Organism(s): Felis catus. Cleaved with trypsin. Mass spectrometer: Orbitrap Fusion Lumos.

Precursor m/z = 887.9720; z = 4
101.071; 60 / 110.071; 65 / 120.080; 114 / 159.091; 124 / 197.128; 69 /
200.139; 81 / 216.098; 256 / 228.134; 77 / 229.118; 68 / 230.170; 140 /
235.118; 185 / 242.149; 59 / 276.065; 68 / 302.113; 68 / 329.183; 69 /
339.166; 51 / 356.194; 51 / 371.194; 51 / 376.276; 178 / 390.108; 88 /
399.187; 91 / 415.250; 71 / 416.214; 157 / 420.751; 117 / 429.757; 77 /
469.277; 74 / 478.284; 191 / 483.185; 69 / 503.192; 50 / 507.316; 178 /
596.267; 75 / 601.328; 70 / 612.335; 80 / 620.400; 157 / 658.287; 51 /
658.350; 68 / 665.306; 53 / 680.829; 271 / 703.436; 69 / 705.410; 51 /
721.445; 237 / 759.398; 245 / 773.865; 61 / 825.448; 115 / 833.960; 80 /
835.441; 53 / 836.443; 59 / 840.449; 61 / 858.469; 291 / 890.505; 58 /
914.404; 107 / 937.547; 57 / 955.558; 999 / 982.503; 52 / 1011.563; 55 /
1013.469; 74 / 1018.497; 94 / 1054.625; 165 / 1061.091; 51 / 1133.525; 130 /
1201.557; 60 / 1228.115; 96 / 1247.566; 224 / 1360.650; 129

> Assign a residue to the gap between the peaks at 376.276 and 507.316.
Subtraction gives 131.040, which matches the residue mass of methionine (M) (131.040).

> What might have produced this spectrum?
TNLSPVSDC[Carbamidomethyl]VQQVVELLQEQNIVPHTIMK[TMT6plex]
Probability correct: 99%
Runners-up: none

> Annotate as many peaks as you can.
955.558 is y6 | 216.098 is b2 | 721.445 is y4 | 478.284 is y6^2 | 235.118 is PH internal | 507.316 is y2 | 376.276 is y1 | 1054.625 is y7 | 416.214 is b4 | 620.400 is y3 | 230.170 is intact tag | 420.751 is y5-18^2 | 825.448 is y12-17^2 | 399.187 is b4-17 | 200.139 is NL-28 internal | 612.335 is b6 | 833.960 is y12^2 | 228.134 is NL internal | 429.757 is y5^2 | 469.277 is y6-18^2 | 197.128 is PV internal | 703.436 is y4-18 | 329.183 is b3 | 276.065 is DC[Carbamidomethyl] internal | 229.118 is VE internal | 110.071 is Imm-H | 101.071 is Imm-Q | 1201.557 is b11 | 242.149 is LQ internal | 890.505 is y13^2 | 937.547 is y6-18 | 1011.563 is y15^2 | 658.287 is PVSDC[Carbamidomethyl]V internal | 705.410 is y10^2 | 356.194 is VQQ internal | 371.194 is LQE internal | 1061.091 is y16^2 | 503.192 is DC[Carbamidomethyl]VQ internal

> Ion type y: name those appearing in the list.
y1, y2, y3, y4, y5, y6, y7, y10, y12, y13, y15 and y16.

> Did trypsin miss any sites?
None.

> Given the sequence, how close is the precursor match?
The theoretical value, m/z 887.9718, yields a relative error of +0.2 ppm.